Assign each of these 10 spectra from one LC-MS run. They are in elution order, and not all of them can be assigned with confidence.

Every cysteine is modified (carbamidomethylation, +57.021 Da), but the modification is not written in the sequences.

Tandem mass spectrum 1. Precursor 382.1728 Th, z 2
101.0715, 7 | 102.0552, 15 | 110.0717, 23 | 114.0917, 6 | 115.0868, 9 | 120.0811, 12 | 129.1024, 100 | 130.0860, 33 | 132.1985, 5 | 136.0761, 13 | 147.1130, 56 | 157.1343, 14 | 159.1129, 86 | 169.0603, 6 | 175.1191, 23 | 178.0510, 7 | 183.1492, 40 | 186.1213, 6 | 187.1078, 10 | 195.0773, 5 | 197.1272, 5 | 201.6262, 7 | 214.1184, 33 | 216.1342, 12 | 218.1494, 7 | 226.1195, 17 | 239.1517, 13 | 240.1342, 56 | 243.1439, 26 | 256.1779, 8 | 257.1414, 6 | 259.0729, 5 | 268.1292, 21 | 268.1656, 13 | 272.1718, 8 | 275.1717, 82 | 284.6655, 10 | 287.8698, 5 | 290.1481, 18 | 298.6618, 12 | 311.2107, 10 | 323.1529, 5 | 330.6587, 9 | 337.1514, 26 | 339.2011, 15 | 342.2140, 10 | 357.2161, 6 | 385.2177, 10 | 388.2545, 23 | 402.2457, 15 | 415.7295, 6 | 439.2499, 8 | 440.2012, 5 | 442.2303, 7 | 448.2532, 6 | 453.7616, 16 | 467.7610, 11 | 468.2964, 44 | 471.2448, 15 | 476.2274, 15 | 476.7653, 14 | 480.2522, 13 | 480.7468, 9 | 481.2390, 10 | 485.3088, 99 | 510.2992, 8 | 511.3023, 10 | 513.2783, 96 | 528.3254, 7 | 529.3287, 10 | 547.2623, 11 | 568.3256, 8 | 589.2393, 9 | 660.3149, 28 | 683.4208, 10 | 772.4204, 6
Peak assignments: nothing assigned
Candidate: not identified
Some peaks fit a peptide that may have been co-isolated: VREQM(ox)PIGAK (3+), giving y1 147.11, y2 218.15, b2 256.18, y3 275.17, b3 385.22, y4 388.25, y5 485.31, b4 513.28, b5 660.31

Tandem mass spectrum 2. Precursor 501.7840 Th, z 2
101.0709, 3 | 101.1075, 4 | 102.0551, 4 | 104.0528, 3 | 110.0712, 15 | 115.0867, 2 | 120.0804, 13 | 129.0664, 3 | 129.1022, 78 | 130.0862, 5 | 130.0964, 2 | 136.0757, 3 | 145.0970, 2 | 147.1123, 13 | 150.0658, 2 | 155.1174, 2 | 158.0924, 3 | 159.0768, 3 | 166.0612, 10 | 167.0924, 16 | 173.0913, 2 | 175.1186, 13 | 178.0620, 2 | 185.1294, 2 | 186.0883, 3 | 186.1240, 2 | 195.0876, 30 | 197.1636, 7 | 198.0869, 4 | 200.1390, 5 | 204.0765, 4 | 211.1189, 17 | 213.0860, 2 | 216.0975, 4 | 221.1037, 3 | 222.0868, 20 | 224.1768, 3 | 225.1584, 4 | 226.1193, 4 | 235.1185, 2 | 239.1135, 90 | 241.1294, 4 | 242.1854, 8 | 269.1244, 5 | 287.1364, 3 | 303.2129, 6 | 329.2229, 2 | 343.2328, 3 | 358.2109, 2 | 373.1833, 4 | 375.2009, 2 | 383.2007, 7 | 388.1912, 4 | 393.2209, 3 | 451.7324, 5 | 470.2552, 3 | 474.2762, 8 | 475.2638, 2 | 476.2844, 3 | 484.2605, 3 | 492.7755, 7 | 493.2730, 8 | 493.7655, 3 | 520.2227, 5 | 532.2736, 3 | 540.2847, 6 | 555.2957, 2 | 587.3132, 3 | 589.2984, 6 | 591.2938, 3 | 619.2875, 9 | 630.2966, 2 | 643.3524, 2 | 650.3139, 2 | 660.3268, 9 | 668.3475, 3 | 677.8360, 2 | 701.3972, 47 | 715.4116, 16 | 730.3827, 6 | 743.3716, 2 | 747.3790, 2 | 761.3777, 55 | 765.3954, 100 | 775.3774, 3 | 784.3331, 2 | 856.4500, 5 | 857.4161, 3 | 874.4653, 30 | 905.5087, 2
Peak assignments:
| m/z | ion |
|---|---|
| 147.11 | y1 |
| 532.27 | y5 |
| 660.33 | y6 |
| 761.38 | y7 |
| 874.47 | y8 |
| 242.19 | b2 |
| 343.23 | b3 |
| 856.45 | b8 |
| 129.10 | y1-H2O |
| 130.09 | y1-NH3 |
| 200.14 | y2-H2O |
| 743.37 | y7-H2O |
| 224.18 | b2-H2O |
| 225.16 | b2-NH3 |
| 101.11 | a1 |
| 492.78 | prec-H2O(2+) |
| 493.27 | prec-NH3(2+) |
| 101.07 | immonium Q |
| 102.06 | immonium E |
Candidate: KLTQEANAK
ID confidence: medium
Other possibilities: -

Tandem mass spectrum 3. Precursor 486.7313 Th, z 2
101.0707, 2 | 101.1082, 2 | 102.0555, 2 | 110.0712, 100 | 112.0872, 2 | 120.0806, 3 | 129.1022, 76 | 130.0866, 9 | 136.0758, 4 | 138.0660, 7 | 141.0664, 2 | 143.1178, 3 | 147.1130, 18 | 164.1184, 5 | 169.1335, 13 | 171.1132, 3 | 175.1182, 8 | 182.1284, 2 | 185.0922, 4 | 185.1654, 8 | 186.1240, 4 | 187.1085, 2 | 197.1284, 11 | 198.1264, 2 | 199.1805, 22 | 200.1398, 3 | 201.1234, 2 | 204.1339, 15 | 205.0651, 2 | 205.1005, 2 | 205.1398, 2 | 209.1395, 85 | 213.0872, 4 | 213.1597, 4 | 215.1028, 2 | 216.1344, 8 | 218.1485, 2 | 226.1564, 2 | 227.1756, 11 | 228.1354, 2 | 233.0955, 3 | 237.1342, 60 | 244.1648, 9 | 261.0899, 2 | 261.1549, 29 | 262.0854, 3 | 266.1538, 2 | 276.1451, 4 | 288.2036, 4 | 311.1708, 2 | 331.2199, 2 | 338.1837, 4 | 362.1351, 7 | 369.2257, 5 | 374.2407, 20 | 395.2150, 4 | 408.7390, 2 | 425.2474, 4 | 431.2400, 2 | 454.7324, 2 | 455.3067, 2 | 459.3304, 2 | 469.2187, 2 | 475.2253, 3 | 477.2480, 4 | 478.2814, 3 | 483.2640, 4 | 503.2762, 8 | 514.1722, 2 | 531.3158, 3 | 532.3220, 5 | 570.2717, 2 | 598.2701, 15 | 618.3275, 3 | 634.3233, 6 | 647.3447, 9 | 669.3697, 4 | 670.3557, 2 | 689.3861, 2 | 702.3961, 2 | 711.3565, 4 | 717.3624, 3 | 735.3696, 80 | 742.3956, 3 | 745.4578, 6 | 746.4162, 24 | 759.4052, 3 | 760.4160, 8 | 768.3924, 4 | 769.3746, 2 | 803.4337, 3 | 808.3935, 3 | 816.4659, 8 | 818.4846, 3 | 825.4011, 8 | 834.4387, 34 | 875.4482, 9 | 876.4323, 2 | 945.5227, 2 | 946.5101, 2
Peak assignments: nothing assigned
Candidate: no peptide assigned
Some peaks fit a peptide that may have been co-isolated: HVTMELGGK (2+), giving y1 147.11, y2 204.13, b2 237.13, y3 261.15, b3 338.18, y4 374.24, y6 634.32, y7 735.37, y8 834.44

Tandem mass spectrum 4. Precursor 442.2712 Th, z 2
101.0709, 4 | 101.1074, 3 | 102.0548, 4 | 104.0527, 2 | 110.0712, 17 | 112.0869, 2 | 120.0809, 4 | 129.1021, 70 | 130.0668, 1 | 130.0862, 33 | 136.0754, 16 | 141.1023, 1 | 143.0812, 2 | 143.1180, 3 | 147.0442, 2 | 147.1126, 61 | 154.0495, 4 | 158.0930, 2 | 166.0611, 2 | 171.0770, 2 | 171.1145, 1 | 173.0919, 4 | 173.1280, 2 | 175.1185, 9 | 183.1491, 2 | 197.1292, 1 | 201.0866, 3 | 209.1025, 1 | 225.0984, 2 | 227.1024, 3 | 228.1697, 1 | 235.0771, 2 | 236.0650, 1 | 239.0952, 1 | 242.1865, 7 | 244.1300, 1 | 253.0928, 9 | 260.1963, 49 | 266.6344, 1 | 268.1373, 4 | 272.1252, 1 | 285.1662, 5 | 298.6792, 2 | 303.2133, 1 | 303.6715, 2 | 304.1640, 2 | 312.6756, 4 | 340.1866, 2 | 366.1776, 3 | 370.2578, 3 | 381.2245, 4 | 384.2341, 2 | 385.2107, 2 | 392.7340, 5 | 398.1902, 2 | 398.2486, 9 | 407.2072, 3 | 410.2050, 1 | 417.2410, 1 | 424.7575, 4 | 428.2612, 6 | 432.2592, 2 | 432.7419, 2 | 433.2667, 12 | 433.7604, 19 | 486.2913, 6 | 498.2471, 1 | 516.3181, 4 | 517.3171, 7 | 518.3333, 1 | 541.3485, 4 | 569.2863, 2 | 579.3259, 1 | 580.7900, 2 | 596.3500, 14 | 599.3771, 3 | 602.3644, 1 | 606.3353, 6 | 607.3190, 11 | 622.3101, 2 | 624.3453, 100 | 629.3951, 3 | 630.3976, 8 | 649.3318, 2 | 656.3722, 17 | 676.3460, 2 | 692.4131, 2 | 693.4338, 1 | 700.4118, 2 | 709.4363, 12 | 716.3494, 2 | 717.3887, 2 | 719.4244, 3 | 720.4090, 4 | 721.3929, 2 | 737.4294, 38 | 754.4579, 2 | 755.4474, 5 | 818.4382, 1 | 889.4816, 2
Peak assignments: nothing assigned
Candidate: no reliable match

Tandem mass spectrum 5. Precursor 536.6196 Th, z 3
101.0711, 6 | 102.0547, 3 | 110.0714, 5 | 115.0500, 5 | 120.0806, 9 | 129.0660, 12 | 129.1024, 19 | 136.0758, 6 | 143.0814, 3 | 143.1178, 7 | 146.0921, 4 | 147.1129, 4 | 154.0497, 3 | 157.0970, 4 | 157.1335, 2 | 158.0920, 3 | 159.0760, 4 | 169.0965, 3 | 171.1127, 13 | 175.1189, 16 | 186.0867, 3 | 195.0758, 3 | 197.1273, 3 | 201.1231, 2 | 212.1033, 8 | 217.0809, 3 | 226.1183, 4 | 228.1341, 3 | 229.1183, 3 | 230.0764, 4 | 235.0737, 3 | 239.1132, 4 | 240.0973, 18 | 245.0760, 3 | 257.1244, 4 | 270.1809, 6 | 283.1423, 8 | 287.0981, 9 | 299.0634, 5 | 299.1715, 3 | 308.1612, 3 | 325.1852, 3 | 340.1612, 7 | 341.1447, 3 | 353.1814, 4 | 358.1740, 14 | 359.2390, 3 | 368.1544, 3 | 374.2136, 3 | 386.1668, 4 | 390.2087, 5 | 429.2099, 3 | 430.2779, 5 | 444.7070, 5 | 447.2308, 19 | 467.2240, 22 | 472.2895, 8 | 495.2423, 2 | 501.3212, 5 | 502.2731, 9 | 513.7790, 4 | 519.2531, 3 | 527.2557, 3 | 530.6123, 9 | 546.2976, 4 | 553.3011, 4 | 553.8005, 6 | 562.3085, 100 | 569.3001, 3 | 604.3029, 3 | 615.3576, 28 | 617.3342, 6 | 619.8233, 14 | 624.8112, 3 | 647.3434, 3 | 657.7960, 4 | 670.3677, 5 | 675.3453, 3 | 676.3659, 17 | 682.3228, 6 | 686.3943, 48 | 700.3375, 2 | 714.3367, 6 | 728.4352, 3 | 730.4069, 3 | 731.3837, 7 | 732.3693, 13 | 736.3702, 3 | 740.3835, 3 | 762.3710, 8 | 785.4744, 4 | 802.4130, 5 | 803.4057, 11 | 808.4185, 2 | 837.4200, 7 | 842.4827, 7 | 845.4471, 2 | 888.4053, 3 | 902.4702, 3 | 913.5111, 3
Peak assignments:
| m/z | ion |
|---|---|
| 175.12 | y1 |
| 619.82 | y10(2+) |
| 676.37 | y11(2+) |
| 257.12 | b2 |
| 731.38 | b6 |
| 802.41 | b7 |
| 158.09 | y1-NH3 |
| 675.35 | y5-H2O |
| 239.11 | b2-H2O |
| 240.10 | b2-NH3 |
| 353.18 | b3-NH3 |
| 714.34 | b6-NH3 |
| 101.07 | a1 |
| 530.61 | prec-H2O(3+) |
| 102.05 | immonium E |
| 120.08 | immonium F |
Candidate: QQIM(ox)TLAIEEFIR
ID confidence: medium
Other possibilities: -
Likely interfering peptide: GGDGVANAAALR (2+), giving b2 115.05, b3 230.08, b4 287.10, y3 359.24, b5 386.17, y4 430.28, y6 615.36, y7 686.39, y9 842.48

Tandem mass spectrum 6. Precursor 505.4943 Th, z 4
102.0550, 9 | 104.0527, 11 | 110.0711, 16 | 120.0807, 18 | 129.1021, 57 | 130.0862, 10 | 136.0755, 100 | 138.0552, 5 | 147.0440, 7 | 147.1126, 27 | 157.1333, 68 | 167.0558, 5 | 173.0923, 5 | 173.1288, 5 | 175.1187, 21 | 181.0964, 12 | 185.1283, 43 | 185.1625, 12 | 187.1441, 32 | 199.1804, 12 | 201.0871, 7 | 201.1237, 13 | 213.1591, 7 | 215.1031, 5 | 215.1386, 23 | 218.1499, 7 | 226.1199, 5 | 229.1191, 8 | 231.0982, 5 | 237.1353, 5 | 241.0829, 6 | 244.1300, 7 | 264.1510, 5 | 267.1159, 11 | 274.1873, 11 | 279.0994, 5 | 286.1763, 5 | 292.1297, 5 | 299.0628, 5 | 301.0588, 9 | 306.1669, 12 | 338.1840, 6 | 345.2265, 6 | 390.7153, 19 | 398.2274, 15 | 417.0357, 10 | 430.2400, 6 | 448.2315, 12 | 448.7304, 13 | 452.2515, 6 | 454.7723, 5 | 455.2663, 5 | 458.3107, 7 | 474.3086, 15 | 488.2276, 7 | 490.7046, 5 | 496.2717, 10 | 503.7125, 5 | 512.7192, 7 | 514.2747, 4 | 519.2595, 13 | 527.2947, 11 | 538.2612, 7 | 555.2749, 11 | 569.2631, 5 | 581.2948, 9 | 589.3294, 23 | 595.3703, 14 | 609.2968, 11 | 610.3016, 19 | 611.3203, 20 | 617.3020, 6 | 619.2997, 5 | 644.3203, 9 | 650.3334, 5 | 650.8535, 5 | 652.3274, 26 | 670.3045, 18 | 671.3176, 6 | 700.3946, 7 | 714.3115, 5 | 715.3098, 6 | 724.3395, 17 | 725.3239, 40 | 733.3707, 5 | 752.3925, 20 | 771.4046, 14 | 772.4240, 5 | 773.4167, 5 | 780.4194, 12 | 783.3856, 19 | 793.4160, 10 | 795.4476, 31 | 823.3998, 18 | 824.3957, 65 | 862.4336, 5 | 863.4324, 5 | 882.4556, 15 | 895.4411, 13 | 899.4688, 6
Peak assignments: nothing assigned
Candidate: no peptide assigned
Some peaks fit a peptide that may have been co-isolated: TLAEHILGR (2+), giving y1 175.12, b2 215.14, b3 286.18, y3 345.23, y4 458.31, y5 595.37, y7 795.45

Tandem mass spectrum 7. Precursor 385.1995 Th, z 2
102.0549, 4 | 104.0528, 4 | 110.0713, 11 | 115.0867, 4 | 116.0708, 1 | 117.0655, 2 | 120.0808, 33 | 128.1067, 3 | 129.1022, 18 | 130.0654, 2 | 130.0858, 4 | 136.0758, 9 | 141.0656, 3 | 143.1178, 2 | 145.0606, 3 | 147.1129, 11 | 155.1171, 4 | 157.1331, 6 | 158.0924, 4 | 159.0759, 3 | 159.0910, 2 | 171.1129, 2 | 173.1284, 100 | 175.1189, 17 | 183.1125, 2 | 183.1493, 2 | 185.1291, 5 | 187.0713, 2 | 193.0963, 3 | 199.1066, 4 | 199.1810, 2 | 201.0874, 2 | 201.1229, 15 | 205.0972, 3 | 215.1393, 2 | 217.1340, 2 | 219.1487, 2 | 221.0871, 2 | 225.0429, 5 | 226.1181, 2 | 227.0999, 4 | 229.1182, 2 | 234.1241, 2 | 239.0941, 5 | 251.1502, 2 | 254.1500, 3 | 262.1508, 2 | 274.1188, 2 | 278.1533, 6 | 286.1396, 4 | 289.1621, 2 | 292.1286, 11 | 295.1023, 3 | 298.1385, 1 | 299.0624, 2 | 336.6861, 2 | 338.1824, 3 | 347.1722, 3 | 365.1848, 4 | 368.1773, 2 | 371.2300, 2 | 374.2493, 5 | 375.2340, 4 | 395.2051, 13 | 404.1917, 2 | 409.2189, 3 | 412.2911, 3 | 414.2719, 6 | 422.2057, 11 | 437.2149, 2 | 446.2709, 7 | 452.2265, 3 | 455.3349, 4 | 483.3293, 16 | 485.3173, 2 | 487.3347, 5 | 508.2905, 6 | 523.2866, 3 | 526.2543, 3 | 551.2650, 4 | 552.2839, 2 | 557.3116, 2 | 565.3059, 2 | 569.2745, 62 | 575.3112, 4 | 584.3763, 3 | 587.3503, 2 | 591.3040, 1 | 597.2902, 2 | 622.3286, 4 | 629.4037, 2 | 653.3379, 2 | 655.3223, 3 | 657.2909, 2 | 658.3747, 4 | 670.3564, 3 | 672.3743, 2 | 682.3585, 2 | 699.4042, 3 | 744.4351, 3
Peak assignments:
| m/z | ion |
|---|---|
| 147.11 | y1 |
| 278.15 | y2 |
| 365.18 | y3 |
| 422.21 | y4 |
| 569.27 | y5 |
| 682.36 | y6 |
| 201.12 | b2 |
| 129.10 | y1-H2O |
| 130.09 | y1-NH3 |
| 347.17 | y3-H2O |
| 404.19 | y4-H2O |
| 551.27 | y5-H2O |
| 183.11 | b2-H2O |
| 173.13 | a2 |
| 117.07 | GS-CO internal |
| 145.06 | GS internal |
| 205.10 | FG internal |
| 274.12 | FGS-H2O internal |
| 292.13 | FGS internal |
| 104.05 | immonium M |
| 120.08 | immonium F |
Candidate: SIFGSMK
ID confidence: fairly high
Other possibilities: -
Likely interfering peptide: KLGLAPEALSR (3+), giving y1 175.12, y2 262.15, y3 375.23, b4 412.29, y4 446.27, b5 483.33, y5 575.31

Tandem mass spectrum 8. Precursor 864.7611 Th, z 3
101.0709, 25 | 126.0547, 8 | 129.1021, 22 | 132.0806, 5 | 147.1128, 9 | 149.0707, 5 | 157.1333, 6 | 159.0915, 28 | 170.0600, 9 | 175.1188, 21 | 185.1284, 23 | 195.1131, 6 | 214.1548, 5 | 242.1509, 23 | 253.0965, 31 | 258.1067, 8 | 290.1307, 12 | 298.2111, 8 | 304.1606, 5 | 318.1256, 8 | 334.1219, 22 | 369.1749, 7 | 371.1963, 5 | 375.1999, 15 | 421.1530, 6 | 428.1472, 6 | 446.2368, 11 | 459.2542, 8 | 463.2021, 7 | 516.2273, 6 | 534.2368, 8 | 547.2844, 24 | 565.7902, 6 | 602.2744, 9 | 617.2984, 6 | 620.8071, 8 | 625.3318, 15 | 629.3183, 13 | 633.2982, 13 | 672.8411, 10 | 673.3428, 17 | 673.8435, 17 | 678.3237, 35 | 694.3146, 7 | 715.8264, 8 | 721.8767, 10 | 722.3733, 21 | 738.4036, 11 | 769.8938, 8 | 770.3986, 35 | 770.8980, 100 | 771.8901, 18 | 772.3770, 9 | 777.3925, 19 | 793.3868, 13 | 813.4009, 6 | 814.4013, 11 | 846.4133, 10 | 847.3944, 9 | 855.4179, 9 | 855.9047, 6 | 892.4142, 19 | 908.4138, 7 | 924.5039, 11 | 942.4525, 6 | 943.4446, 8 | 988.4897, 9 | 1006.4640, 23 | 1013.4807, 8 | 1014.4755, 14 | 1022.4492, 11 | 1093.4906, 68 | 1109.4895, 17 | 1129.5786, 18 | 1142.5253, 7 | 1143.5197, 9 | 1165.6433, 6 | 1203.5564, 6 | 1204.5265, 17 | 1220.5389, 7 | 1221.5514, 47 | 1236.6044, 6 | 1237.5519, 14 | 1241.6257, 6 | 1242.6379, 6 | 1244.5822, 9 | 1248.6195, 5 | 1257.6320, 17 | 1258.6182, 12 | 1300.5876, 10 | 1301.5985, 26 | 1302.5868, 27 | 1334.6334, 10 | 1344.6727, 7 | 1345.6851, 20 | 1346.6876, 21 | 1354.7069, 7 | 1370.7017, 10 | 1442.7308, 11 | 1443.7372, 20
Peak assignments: nothing assigned
Candidate: no confident match
Some peaks fit a peptide that may have been co-isolated: WM(ox)SLVKPAAEQIQSNDVMTAAER (3+), giving y1 175.12, y2 304.16, b2 334.12, y3 375.20, b3 421.15, y4 446.24, b4 534.24, y5 547.28, y6 678.32, y7 777.39, y8 892.41, y9 1006.46, y10 1093.49, b10 1129.58, y11 1221.55, b11 1257.63, y12 1334.63

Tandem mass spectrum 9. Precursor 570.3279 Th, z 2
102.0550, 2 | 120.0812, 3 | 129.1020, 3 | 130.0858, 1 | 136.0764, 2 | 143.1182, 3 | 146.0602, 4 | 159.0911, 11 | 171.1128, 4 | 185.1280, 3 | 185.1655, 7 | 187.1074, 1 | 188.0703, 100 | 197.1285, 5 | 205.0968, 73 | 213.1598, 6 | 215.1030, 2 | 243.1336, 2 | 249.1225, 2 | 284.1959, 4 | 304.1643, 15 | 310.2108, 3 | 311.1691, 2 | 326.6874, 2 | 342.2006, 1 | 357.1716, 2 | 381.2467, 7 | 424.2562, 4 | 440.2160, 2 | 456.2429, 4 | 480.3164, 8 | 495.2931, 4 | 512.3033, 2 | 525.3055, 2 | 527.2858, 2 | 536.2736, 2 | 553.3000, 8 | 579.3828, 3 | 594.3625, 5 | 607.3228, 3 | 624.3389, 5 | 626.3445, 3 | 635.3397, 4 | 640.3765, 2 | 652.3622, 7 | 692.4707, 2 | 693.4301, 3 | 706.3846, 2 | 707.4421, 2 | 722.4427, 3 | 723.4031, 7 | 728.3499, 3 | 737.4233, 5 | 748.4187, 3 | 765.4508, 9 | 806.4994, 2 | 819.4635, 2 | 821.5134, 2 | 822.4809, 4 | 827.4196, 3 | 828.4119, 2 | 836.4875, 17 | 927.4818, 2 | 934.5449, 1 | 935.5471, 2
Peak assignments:
| m/z | ion |
|---|---|
| 205.10 | y1 |
| 304.16 | y2 |
| 927.48 | y8 |
| 213.16 | b2 |
| 342.20 | b3 |
| 456.24 | b4 |
| 553.30 | b5 |
| 652.36 | b6 |
| 765.45 | b7 |
| 836.49 | b8 |
| 935.55 | b9 |
| 536.27 | b5-NH3 |
| 635.34 | b6-NH3 |
| 748.42 | b7-NH3 |
| 819.46 | b8-NH3 |
| 185.17 | a2 |
| 143.12 | AV-CO internal |
| 171.11 | AV internal |
| 185.13 | LA internal |
| 197.13 | PV internal |
| 243.13 | LE internal |
| 284.20 | VLA internal |
| 310.21 | PVL internal |
| 311.17 | NPV internal |
| 381.25 | PVLA internal |
| 424.26 | NPVL internal |
| 480.32 | PVLAV internal |
| 102.06 | immonium E |
| 159.09 | immonium W |
Candidate: VLENPVLAVW
ID confidence: high
Other possibilities: -

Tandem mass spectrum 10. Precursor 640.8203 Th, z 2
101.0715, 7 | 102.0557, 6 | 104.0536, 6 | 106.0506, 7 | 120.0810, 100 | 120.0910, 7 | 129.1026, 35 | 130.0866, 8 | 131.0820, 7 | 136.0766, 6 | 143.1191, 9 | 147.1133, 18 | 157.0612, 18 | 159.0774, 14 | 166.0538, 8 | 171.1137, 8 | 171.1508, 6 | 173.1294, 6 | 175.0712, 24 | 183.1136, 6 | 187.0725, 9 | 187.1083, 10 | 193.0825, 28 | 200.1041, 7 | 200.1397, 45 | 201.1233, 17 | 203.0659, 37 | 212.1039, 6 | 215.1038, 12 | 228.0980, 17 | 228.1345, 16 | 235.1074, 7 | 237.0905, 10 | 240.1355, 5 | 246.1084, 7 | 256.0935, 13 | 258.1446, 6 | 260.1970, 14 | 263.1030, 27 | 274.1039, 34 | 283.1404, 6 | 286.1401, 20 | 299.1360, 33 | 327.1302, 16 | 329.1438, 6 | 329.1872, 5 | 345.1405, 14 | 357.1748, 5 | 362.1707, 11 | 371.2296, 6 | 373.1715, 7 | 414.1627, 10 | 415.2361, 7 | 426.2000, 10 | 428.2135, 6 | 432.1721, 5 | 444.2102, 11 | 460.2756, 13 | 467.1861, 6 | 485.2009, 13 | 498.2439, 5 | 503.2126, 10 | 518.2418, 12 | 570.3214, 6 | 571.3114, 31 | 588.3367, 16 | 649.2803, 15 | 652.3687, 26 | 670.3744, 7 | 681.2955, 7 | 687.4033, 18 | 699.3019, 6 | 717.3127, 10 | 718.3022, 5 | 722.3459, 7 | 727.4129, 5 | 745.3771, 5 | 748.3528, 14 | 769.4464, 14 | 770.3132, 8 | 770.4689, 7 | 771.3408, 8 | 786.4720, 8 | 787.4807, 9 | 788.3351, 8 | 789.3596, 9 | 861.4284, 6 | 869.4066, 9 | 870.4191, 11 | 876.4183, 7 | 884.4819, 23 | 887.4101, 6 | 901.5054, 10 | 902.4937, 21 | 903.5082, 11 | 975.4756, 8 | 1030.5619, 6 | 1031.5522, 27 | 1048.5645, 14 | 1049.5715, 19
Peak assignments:
| m/z | ion |
|---|---|
| 106.05 | y1 |
| 193.08 | y2 |
| 228.13 | b2 |
| 745.38 | b6 |
| 876.42 | b7 |
| 975.48 | b8 |
| 175.07 | y2-H2O |
| 200.14 | a2 |
| 104.05 | immonium M |
| 136.08 | immonium Y |
Candidate: NLPYWAMVLSS
ID confidence: medium
Other possibilities: -

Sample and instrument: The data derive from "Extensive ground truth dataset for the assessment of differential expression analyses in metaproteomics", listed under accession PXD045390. Proteins were digested with trypsin. The fragmentation method was HCD, and the measurements were made on Orbitrap Exploris 480.